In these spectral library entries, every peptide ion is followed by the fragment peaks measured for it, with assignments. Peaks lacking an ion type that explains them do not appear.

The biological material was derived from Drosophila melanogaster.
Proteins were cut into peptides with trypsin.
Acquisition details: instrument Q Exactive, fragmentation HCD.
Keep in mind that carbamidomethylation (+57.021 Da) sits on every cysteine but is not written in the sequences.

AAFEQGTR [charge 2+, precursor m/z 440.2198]
  101.07(51) "imm Q"
  102.06(60) "imm E"
  112.09(31) "imm R-17"
  115.09(243) "a2"
  120.08(999) "imm F"
  131.08(28) "internal GT-28"
  141.07(41) "internal GT-18"
  143.08(85) "b2"
  158.09(123) "y1-17"
  159.08(37) "internal GT"
  175.12(266) "y1"
  249.12(97) "internal FE-28"
  259.14(33) "y2-17"
  276.17(34) "y2"
  277.12(46) "internal FE"
  316.16(42) "y3-17"
  333.19(114) "y3"
  443.24(46) "y4-18"
  444.22(93) "y4-17"
  461.25(281) "y4"
  572.27(62) "y5-18"
  590.29(230) "y5"
  737.36(167) "y6"
  808.39(36) "y7"
Confidence: 99%

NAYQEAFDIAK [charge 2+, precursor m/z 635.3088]
  101.07(189) "imm Q"
  120.08(325) "imm F"
  129.10(273) "y1-18"
  130.09(147) "y1-17"
  136.08(950) "imm Y"
  147.11(277) "y1"
  158.09(585) "a2"
  186.09(316) "b2"
  201.12(999) "y2-17"
  218.15(235) "y2"
  329.14(73) "internal QEA"
  331.23(122) "y3"
  334.14(213) "internal AFD"
  349.15(106) "b3"
  446.26(107) "y4"
  463.18(96) "internal EAFD"
  664.37(118) "y6"
  793.41(85) "y7"
Confidence: 99%

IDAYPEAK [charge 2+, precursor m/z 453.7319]
  101.11(27) "imm K"
  102.06(49) "imm E"
  129.10(541) "y1-18"
  130.09(182) "y1-17"
  136.08(641) "imm Y"
  147.11(298) "y1"
  200.14(118) "y2-18"
  201.12(339) "a2"
  218.15(830) "y2"
  229.12(385) "b2"
  298.14(483) "internal PEA"
  300.15(78) "b3"
  329.18(181) "y3-18"
  347.19(100) "y3"
  350.13(71) "internal DAY"
  390.16(40) "internal YPE"
  426.24(78) "y4-18"
  444.25(999) "y4"
  607.31(99) "y5"
  678.35(65) "y6"
  793.37(88) "y7"
Confidence: 99%

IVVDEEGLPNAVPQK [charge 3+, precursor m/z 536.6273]
  102.06(107) "imm E"
  129.10(305) "y1-18"
  130.09(100) "y1-17"
  147.11(166) "y1"
  185.16(317) "a2"
  213.16(213) "b2"
  257.16(47) "y2-18"
  258.14(74) "y2-17"
  268.17(49) "internal GLP"
  275.17(90) "y2"
  283.14(388) "internal PNA"
  285.15(50) "internal NAV"
  298.10(53) "internal EEG-18"
  300.16(54) "internal EGL"
  316.11(73) "internal EEG"
  354.21(161) "y3-18"
  372.22(999) "y3"
  374.12(71) "internal DEE"
  377.22(82) "y7^2"
  382.21(163) "internal GLPN"
  431.14(111) "internal DEEG"
  471.29(50) "y4"
  542.33(44) "y5"
  656.37(81) "y6"
  753.43(121) "y7"
Confidence: 99%